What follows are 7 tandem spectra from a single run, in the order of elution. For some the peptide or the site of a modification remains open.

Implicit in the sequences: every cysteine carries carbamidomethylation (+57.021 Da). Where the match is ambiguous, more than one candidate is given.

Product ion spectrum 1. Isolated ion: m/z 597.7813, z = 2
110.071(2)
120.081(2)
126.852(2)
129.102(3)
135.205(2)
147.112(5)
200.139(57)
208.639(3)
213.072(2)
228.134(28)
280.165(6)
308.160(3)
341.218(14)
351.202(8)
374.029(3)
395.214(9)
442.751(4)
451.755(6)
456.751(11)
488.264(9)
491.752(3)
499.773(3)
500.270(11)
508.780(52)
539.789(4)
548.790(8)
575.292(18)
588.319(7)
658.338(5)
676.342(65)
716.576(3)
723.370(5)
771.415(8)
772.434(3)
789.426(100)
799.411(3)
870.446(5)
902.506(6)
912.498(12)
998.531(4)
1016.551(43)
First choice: unassigned
Measured neutral mass: 1193.548 Da

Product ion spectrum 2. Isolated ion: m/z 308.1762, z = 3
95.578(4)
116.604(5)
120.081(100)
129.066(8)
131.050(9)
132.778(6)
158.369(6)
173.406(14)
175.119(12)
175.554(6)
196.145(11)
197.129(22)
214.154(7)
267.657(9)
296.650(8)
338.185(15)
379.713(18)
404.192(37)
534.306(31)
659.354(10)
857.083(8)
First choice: unidentified
Measured neutral mass: 921.507 Da

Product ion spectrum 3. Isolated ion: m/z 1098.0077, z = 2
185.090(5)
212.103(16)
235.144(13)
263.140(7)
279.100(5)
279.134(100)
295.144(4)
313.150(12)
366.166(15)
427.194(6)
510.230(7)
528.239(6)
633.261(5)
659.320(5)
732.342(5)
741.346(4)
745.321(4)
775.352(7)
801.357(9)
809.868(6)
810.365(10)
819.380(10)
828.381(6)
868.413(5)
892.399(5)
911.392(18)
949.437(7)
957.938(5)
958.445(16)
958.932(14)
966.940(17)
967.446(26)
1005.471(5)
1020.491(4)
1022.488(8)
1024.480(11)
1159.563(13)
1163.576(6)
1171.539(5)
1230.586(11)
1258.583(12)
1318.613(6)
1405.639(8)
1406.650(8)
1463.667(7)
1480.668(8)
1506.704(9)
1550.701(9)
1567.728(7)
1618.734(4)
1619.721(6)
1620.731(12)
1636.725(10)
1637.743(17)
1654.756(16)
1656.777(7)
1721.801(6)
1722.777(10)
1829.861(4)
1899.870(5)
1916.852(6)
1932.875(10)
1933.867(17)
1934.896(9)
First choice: no confident match
Measured neutral mass: 2194.001 Da

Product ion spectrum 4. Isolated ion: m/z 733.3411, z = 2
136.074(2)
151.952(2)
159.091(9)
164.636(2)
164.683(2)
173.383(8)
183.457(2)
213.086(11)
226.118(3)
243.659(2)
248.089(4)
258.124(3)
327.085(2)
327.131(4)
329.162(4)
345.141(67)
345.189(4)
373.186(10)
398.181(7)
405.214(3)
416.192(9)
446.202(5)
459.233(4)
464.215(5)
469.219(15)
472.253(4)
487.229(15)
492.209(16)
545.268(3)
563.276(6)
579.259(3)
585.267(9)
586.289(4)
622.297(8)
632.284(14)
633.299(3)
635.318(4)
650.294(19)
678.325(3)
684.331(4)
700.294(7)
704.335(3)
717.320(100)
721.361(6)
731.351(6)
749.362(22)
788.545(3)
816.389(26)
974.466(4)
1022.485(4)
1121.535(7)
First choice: not identified
Measured neutral mass: 1464.668 Da

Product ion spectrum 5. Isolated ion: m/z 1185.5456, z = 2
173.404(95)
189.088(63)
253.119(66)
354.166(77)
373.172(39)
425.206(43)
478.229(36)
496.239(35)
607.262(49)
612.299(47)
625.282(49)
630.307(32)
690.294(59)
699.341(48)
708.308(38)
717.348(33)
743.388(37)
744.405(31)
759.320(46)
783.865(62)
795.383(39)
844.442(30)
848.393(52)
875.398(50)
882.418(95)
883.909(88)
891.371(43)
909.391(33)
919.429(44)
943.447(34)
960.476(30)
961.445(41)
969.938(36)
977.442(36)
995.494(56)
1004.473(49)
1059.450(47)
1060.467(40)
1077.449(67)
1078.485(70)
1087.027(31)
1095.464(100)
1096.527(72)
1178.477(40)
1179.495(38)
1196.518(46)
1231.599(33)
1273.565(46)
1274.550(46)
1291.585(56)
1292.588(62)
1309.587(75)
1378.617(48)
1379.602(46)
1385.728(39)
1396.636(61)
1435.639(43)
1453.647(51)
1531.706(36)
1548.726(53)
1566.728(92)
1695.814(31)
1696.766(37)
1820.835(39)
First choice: unidentified
Measured neutral mass: 2369.077 Da

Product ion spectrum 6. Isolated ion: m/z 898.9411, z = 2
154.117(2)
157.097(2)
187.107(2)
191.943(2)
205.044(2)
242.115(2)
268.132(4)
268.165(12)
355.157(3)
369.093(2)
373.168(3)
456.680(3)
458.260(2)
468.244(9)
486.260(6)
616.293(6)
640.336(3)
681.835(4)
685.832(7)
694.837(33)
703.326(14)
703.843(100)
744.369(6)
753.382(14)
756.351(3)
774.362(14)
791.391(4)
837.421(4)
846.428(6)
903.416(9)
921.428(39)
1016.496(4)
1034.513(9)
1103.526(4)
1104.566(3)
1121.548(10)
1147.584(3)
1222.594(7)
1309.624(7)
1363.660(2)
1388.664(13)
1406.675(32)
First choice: none found
Measured neutral mass: 1795.868 Da

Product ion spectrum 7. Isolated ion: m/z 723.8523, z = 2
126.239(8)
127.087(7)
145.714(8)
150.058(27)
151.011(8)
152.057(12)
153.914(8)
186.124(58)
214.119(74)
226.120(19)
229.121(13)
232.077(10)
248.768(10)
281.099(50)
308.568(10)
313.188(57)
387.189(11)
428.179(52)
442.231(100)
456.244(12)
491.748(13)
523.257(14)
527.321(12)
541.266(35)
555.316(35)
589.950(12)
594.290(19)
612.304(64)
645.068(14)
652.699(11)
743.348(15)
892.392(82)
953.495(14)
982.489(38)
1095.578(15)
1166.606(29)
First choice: no confident match
Measured neutral mass: 1445.690 Da

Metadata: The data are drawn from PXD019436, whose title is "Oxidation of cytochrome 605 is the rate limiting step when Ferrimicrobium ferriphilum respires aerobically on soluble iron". Source organism: Ferrimicrobium acidiphilum DSM 19497. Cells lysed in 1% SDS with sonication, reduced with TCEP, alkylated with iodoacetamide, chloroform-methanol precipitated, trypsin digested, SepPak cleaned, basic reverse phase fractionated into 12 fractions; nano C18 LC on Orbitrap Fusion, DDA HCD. Experimental condition: strain: DSM 19497; material: cells. Protease used: trypsin. Setup: Orbitrap Fusion, HCD.